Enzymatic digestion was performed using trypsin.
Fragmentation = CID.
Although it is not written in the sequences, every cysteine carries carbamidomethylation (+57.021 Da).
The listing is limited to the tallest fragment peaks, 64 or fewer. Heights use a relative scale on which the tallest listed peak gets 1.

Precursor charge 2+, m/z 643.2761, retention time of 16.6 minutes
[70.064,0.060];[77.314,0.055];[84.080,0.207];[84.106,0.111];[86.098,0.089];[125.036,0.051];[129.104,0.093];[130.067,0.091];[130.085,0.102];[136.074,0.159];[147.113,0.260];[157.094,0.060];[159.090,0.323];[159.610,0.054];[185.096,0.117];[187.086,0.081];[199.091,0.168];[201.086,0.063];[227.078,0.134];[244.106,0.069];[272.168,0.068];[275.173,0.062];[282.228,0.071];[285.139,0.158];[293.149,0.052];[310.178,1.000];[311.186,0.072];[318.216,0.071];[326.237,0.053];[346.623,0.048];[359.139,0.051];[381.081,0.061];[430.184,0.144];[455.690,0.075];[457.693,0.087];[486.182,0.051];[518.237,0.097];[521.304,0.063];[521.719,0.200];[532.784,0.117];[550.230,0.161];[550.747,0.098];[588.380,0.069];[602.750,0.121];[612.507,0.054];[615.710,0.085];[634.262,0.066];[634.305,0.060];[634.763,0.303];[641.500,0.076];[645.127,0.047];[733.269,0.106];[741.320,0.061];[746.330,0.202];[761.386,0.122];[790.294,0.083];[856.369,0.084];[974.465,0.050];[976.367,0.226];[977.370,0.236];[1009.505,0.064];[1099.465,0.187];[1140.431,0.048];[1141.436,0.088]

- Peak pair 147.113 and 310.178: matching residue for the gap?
  With a residue mass of 163.063, tyrosine (Y) matches the gap of 163.065.

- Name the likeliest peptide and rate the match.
  WGWDCRDYK [0.99]

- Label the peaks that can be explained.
  84.080 = K-NH3 immonium; 130.085 = y1-NH3; 136.074 = Y immonium; 147.113 = y1; 159.090 = W immonium; 244.106 = b2; 293.149 = y2-NH3; 310.178 = y2; 430.184 = b3; 521.719 = y7++; 550.230 = y8++; 634.262 = precursor-H2O++; 634.763 = precursor-NH3++; 741.320 = y5; 856.369 = y6; 976.367 = b7; 977.370 = b7 M+1; 1099.465 = y8

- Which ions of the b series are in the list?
  b2, b3 and b7.

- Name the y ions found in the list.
  y1, y2, y5, y6, y7 and y8.

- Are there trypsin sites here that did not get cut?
  Cleavage was missed after R6, for a total of 1.